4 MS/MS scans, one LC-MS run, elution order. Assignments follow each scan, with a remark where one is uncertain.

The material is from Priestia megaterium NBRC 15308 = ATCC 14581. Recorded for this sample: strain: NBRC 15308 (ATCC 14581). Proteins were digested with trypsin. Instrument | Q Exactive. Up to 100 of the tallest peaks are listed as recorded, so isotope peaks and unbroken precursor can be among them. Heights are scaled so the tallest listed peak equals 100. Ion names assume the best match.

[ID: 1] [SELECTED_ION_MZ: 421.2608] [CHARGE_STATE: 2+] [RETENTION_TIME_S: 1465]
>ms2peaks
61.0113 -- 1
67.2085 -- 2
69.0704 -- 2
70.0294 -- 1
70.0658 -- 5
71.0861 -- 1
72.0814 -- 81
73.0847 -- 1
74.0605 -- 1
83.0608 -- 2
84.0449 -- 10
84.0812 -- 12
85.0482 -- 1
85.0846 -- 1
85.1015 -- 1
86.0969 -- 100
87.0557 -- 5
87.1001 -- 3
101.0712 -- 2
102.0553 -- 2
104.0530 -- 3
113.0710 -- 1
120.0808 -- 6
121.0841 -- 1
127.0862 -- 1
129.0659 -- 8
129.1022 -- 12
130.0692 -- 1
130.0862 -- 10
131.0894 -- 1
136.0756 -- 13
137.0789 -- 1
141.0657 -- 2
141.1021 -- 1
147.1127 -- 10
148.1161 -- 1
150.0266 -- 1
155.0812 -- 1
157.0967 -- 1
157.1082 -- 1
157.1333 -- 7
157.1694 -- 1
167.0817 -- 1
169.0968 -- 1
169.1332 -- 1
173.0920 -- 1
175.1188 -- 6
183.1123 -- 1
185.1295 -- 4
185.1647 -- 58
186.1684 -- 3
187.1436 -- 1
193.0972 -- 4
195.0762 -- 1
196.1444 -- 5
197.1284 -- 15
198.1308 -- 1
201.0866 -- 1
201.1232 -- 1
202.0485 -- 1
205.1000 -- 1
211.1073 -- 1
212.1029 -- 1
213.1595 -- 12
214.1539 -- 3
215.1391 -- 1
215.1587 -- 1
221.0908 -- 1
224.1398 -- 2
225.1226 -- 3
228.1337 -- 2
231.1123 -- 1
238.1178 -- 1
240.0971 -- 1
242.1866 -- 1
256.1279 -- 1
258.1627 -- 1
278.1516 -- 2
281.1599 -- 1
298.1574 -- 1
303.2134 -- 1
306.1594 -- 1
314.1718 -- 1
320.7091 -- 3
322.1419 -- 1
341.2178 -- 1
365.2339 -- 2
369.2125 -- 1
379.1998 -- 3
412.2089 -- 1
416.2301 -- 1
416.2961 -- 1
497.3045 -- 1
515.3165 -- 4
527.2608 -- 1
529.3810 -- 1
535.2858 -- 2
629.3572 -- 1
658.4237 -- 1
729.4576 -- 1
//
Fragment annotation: 147.1127 (y1), 515.3165 (y5), 258.1627 (y5(2+)), 629.3572 (y6), 213.1595 (b2), 129.1022 (y1-18), 130.0862 (y1-17), 242.1866 (y2-18), 201.1232 (y4-17(2+)), 497.3045 (y5-18), 185.1647 (a2), 127.0862 (int(PG-28)), 155.0812 (int(PG)), 187.1436 (int(TL-28)), 197.1284 (int(TL-18)), 212.1029 (int(NP)), 215.1391 (int(TL)), 228.1337 (int(LN)), 238.1178 (int(PGT-18)), 256.1279 (int(PGT)), 369.2125 (int(PGTL)), 70.0658 (immonium P), 72.0814 (immonium V), 74.0605 (immonium T), 84.0812 (immonium K-17), 86.0969 (immonium L/I), 87.0557 (immonium N), 73.0847 (immonium V 13C), 85.0846 (immonium K-17 13C), 87.1001 (immonium L/I 13C), 131.0894 (y1-17 13C), 148.1161 (y1 13C), 186.1684 (a2 13C), 198.1308 (int(TL-18) 13C)
Possible sequences: {"VLNPGTLK": "70%", "another sequence or form": "30%"}

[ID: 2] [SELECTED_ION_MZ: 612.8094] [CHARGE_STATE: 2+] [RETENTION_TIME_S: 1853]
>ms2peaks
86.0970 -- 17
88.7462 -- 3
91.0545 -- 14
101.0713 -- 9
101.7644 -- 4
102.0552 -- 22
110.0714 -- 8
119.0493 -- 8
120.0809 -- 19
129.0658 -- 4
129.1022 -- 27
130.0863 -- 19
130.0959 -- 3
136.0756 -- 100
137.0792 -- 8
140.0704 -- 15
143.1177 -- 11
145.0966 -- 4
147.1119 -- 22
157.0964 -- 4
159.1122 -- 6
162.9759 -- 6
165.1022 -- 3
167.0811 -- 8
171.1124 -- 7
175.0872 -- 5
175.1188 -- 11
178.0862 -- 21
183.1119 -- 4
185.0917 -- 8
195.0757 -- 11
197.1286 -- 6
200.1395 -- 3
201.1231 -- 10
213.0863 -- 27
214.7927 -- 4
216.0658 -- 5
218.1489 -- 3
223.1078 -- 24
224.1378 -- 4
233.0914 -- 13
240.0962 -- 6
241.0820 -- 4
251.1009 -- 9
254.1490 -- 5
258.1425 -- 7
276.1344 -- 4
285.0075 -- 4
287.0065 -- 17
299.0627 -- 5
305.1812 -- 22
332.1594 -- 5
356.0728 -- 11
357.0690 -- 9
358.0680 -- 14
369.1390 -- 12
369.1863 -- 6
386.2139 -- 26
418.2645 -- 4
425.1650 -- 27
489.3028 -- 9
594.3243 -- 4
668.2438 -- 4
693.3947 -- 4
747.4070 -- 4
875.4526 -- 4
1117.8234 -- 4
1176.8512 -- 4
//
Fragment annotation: 147.1119 (y1), 218.1489 (y2), 305.1812 (y3), 418.2645 (y4), 489.3028 (y5), 875.4526 (y8), 251.1009 (b2), 129.1022 (y1-18), 130.0863 (y1-17), 200.1395 (y2-18), 201.1231 (y2-17), 233.0914 (b2-18), 332.1594 (b3-18), 223.1078 (a2), 86.0970 (immonium L/I), 101.0713 (immonium Q), 102.0552 (immonium E), 136.0756 (immonium Y), 137.0792 (immonium Y 13C)
Possible sequences: {"YSVEEQAISAK": "99%"}
Protein: Gamma-glutamyl phosphate reductase (proA, A0A0B6AKC6); Stretches of unproven order: Y1-S2, E4-Q6

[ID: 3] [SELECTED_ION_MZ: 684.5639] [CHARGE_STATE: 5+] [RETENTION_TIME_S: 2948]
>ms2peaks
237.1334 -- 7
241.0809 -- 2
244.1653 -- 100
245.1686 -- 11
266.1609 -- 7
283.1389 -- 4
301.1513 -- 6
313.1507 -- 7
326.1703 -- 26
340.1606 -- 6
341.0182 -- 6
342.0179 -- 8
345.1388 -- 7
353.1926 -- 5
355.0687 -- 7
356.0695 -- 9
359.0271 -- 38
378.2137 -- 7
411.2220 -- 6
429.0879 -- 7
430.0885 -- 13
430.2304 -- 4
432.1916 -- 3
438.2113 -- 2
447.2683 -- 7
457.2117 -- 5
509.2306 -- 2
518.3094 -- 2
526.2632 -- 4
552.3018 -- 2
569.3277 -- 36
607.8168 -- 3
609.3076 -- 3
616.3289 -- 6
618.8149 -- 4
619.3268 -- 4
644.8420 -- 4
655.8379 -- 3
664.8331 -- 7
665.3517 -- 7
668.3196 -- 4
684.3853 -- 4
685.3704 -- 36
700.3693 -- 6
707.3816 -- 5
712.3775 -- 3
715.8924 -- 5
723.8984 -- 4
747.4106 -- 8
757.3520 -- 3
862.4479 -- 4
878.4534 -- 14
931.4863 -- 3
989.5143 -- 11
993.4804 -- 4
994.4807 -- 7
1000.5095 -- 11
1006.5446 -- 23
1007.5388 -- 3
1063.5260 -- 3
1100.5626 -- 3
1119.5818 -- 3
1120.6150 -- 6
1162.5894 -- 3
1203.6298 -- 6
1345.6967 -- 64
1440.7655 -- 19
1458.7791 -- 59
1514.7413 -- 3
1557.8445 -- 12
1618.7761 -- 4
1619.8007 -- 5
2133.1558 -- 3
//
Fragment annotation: 244.1653 (y2), 569.3277 (y5), 700.3693 (y6), 1000.5095 (y9), 618.8149 (y11(2+)), 723.8984 (y13(2+)), 931.4863 (y17(2+)), 266.1609 (b2), 353.1926 (b3), 1006.5446 (b9), 552.3018 (b10(2+)), 616.3289 (b11(2+)), 411.2220 (b11(3+)), 644.8420 (b12(2+)), 430.2304 (b12(3+)), 1345.6967 (b13), 1458.7791 (b14), 1557.8445 (b15), 989.5143 (b9-17), 607.8168 (b11-17(2+)), 664.8331 (b13-17(2+)), 1440.7655 (b14-18), 878.4534 (b17-17(2+)), 237.1334 (int(HV)), 283.1389 (int(PQG)), 301.1513 (int(VSN)), 313.1507 (int(PSQ)), 326.1703 (int(PLD)), 340.1606 (int(NPQ)), 345.1388 (int(SQE)), 432.1916 (int(SNVM)), 438.2113 (int(HVSN)), 447.2683 (int(PIHV)), 457.2117 (int(MPLD)), 526.2632 (int(PSQVN)), 245.1686 (y2 13C)
Possible sequences: {"KHSKPSQVNPQGGIVSQEAPIHVSNVMPLDPK": "90%"}
Protein: Large ribosomal subunit protein uL24 (rplX, A0A0B6AC65); Stretches of unproven order: K1-H2, K4-N9, S16-A19, P20-I21, H22-V23, S24-V26, P28-D30, P31-K32

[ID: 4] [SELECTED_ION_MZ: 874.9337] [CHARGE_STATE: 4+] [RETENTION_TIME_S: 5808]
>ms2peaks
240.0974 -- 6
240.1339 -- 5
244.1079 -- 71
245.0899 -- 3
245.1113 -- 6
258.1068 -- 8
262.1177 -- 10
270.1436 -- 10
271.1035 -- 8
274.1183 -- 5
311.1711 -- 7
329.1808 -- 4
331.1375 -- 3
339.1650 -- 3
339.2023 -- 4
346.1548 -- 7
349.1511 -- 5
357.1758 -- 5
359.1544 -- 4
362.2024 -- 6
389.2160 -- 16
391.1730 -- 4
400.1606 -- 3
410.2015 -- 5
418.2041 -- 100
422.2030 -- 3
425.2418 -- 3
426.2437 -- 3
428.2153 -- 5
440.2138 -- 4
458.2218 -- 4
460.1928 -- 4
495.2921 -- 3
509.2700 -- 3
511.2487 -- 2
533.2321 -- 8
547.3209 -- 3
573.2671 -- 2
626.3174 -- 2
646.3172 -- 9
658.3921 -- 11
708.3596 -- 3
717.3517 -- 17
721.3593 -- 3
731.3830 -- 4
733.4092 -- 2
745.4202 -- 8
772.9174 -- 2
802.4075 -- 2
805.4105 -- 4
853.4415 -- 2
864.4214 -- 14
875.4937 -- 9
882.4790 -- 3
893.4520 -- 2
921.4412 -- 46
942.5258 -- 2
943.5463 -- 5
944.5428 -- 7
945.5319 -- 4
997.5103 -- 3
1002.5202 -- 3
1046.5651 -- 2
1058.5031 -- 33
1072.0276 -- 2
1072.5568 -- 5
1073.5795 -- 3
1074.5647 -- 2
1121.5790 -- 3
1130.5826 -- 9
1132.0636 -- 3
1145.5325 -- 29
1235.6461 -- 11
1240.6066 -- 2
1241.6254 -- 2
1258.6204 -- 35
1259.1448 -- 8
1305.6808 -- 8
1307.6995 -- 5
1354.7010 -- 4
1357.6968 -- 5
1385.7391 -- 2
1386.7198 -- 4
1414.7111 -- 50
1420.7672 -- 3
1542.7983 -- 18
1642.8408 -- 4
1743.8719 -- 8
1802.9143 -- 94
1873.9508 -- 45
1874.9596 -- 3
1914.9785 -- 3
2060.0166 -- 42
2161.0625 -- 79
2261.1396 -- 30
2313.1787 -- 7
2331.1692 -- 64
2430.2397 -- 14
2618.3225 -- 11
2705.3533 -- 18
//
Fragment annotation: 418.2041 (y4), 533.2321 (y5), 646.3172 (y6), 717.3517 (y7), 864.4214 (y8), 921.4412 (y9), 1058.5031 (y10), 1145.5325 (y11), 573.2671 (y11(2+)), 1258.6204 (y12), 1357.6968 (y13), 1414.7111 (y14), 1542.7983 (y15), 853.4415 (y16(2+)), 1802.9143 (y17), 1873.9508 (y18), 2060.0166 (y20), 2161.0625 (y21), 1130.5826 (y22(2+)), 2331.1692 (y23), 2430.2397 (y24), 1259.1448 (y25(2+)), 2618.3225 (y26), 2705.3533 (y27), 244.1079 (b2), 391.1730 (b3), 1240.6066 (y12-18), 893.4520 (y17-17(2+)), 1072.0276 (y21-18(2+)), 2313.1787 (y23-18), 240.0974 (int(GEA-18)), 258.1068 (int(GEA)), 262.1177 (int(FN)), 331.1375 (int(FNS-18)), 349.1511 (int(FNS)), 357.1758 (int(ALDG)), 359.1544 (int(TGEA)), 389.2160 (int(PYK)), 658.3921 (int(PYKGVL)), 245.1113 (b2 13C), 1874.9596 (y18 13C)
Possible sequences: {"GWFNSSLSTSVAVTGEAPYKGVLSHGFALDGEGR": "99%"}
Stretches of unproven order: G1-W2, N4-L7, G15-E16, G31-R34
Apparently also in the isolation window: QTVIAYEPIWAIGTGK, charge 2, m/z 873.98; its peaks: 329.1808 (b3), 362.2024 (y4), 805.4105 (b7), 1305.6808 (y12), 1385.7391 (b12)